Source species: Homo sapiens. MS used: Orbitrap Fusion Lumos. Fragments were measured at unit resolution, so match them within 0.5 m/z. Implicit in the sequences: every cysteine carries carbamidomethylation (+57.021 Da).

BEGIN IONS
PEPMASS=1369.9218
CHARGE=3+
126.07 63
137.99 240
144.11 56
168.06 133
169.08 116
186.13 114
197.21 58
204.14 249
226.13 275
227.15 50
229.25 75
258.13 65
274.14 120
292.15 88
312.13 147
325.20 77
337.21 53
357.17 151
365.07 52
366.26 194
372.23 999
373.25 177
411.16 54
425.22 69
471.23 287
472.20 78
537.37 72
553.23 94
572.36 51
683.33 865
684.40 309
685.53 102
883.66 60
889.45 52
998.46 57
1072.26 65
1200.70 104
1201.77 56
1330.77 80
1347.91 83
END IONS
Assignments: -
Proposed sequence: no peptide assigned
Observed mass: 4106.744 Da